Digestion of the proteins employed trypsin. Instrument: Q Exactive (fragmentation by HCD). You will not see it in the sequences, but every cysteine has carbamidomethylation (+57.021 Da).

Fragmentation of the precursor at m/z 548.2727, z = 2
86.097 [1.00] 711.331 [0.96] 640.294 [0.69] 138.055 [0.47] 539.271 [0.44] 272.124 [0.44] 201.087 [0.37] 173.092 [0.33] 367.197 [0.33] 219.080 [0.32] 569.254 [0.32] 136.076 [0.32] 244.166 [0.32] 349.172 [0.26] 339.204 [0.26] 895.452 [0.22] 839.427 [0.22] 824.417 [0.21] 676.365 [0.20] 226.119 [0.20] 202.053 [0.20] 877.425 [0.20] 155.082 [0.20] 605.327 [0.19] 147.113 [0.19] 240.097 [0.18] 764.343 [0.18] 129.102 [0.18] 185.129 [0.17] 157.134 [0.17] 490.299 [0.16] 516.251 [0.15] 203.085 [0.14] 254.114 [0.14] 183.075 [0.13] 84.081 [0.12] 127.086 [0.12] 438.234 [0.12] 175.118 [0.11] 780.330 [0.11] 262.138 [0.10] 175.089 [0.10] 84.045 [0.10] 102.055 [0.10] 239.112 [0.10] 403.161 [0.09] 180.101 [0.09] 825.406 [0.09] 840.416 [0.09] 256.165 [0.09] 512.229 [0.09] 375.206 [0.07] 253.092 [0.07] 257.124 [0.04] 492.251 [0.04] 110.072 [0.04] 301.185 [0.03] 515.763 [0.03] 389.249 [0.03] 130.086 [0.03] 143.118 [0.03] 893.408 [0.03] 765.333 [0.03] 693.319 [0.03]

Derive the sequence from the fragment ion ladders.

The precursor at m/z 548.2727 with charge 2+ has a neutral mass of 1094.531 Da.

The y ions, taken from the C-terminus, build up from water plus a proton (19.018):
y1 147.113: +128.095 = K
y2 262.138: +115.025 = D
y3 349.172: +87.034 = S
y5 569.254: +220.082 = a gap (could be G + Y, in either order)
y6 640.294: +71.040 = A
y7 711.331: +71.037 = A
y8 824.417: +113.086 = L/I
y9 895.452: +71.035 = A
Delta (MH+ - last y): 200.09 = a gap (could be A + E, in either order)

The b ladder begins at 1.007 (a proton) and is read from the N-terminus:
b2 201.087: +200.080 = a gap (could be A + E, in either order)
b3 272.124: +71.037 = A

Together the steps give (200.080 Da)ALAA(220.082 Da)SDK, with each open stretch written as its mass. L = Leu or Ile.

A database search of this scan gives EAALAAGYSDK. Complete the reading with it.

The gap of 200.080 is EA, calculated 200.080.
The gap of 220.082 is GY, calculated 220.085.
Whole peptide: calculated 1094.524 Da, measured 1094.531.

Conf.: probable
What each peak is: [(147.11, "y(1)"), (262.14, "y(2)"), (349.17, "y(3)"), (569.25, "y(5)"), (640.29, "y(6)"), (711.33, "y(7)"), (824.42, "y(8)"), (895.45, "y(9)"), (201.09, "b(2)"), (272.12, "b(3)"), (129.10, "y(1)-H2O"), (130.09, "y(1)-NH3"), (693.32, "y(7)-H2O"), (183.08, "b(2)-H2O"), (254.11, "b(3)-H2O"), (367.20, "b(4)-H2O"), (438.23, "b(5)-H2O"), (102.06, "a(1)"), (173.09, "a(2)"), (157.13, "internal-AL-CO"), (185.13, "internal-AL"), (256.17, "internal-AAL"), (84.05, "Imm-E-H2O"), (84.08, "Imm-K-NH3"), (86.10, "Imm-L/I"), (136.08, "Imm-Y")]